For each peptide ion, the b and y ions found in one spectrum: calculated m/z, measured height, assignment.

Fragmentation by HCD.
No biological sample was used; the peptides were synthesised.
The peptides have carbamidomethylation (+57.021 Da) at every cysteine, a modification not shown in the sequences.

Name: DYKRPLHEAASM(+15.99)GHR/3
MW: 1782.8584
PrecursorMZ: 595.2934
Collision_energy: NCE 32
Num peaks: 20
175.119 41 y1
302.137 6 y5²⁺
369.199 13 y3
437.695 6 y8²⁺
455.748 100 b7²⁺
516.235 5 y4
520.270 96 b8²⁺
555.788 75 b9²⁺
563.294 19 b4
591.307 40 b10²⁺
603.267 25 y5
634.823 11 b11²⁺
674.304 38 y6
689.344 9 y12²⁺
745.341 57 y7
753.391 34 y13²⁺
773.430 17 b6
874.384 41 y8
910.489 13 b7
1011.443 5 y9

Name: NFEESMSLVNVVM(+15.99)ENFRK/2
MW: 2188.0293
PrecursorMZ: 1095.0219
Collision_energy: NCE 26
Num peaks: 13
262.119 24 b2
391.161 25 b3
520.204 33 b4
835.424 33 y14²⁺
840.403 54 y6
899.945 36 y15²⁺
939.472 46 y7
964.466 43 y16²⁺
1152.583 100 y9
1250.572 24 b11
1251.651 37 y10
1364.735 23 y11
1451.767 41 y12

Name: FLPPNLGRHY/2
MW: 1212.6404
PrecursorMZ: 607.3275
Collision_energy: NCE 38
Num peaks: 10
182.081 100 y1
261.160 5 b2
319.140 16 y2
428.725 24 y7²⁺
477.251 28 y8²⁺
532.263 10 y4
645.347 11 y5
759.390 21 y6
856.442 42 y7
953.495 20 y8

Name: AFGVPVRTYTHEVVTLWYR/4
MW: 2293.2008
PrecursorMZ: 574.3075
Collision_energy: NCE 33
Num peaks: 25
175.119 23 y1
219.113 35 b2
276.134 23 b3
338.182 11 y2
375.203 2 b4
414.740 11 b8²⁺
524.262 36 y3
533.290 2 y8²⁺
601.819 12 y9²⁺
637.346 30 y4
640.676 76 y15³⁺
673.699 5 y16³⁺
679.846 8 b12²⁺
692.706 46 y17³⁺
727.425 5 b7
729.380 2 b13²⁺
738.393 92 y5
741.729 9 y18³⁺
828.473 2 b8
837.462 100 y6
911.984 3 y14²⁺
936.530 76 y7
960.510 88 y15²⁺
1065.573 50 y8
1202.632 4 y9

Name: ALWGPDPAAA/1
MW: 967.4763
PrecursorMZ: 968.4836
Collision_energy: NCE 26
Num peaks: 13
185.128 2 b2
329.182 92 y4
371.208 11 b3
428.229 25 b4
525.282 4 b5
541.262 60 y6
598.283 92 y7
640.309 23 b6
737.362 5 b7
784.362 100 y8
808.399 45 b8
879.436 45 b9
897.446 4 y9

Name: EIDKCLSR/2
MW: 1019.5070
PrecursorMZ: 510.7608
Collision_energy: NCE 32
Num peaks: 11
175.119 18 y1
243.134 6 b2
262.151 21 y2
332.184 26 y5²⁺
375.235 23 y3
389.697 40 y6²⁺
446.239 20 y7²⁺
535.266 89 y4
663.361 38 y5
778.388 100 y6
891.472 3 y7

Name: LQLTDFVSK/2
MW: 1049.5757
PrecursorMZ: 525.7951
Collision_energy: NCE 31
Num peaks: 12
147.113 3 y1
234.145 16 y2
242.150 57 b2
333.213 9 y3
348.682 2 y6²⁺
355.234 4 b3
469.253 2 y8²⁺
480.282 13 y4
595.309 10 y5
696.356 36 y6
809.440 100 y7
937.499 8 y8

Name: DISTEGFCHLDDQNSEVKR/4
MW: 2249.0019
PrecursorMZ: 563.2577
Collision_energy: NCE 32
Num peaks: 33
175.119 21 y1
229.118 57 b2
303.214 10 y2
309.682 7 y5²⁺
316.150 6 b3
366.704 6 y6²⁺
402.282 18 y3
430.733 9 y7²⁺
447.557 2 y11³⁺
488.246 12 y8²⁺
500.900 5 y12³⁺
531.325 19 y4
545.760 10 y9²⁺
549.923 3 y13³⁺
568.930 29 y14³⁺
602.302 12 y10²⁺
611.944 15 y15³⁺
618.357 30 y5
645.627 19 y16³⁺
670.831 29 y11²⁺
674.638 37 y17³⁺
732.400 27 y6
750.847 31 y12²⁺
824.381 18 y13²⁺
852.892 100 y14²⁺
860.458 10 y7
917.413 67 y15²⁺
967.937 6 y16²⁺
975.485 8 y8
1047.420 3 b9
1090.512 20 y9
1203.596 11 y10
1340.655 5 y11

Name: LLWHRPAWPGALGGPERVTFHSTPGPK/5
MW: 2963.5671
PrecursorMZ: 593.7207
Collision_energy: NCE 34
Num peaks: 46
147.113 19 y1
199.624 1 y4²⁺
227.175 23 b2
244.166 32 y2
301.187 15 y3
353.711 2 b5²⁺
362.193 19 y7²⁺
398.240 100 y4
409.560 2 y11³⁺
413.255 3 b3
435.727 2 y8²⁺
437.756 10 b7²⁺
484.925 4 y13³⁺
499.287 14 y5
503.932 6 y14³⁺
522.939 10 y15³⁺
530.796 22 b8²⁺
550.314 3 b4
560.634 16 y16³⁺
579.322 4 b9²⁺
580.311 2 b16³⁺
584.313 10 y17³⁺
586.320 38 y6
603.320 10 y18³⁺
607.833 15 b10²⁺
613.836 4 y11²⁺
632.344 3 b17³⁺
635.671 44 y19³⁺
643.351 19 b11²⁺
699.893 2 b12²⁺
706.415 5 b5
723.378 11 y7
726.883 14 y13²⁺
755.394 19 y14²⁺
756.915 2 b14²⁺
783.905 84 y15²⁺
805.761 4 y23³⁺
840.447 26 y16²⁺
851.447 7 y24³⁺
870.447 5 y8
874.505 7 b7
875.965 14 y17²⁺
904.476 30 y18²⁺
953.003 21 y19²⁺
971.495 3 y9
1060.584 12 b8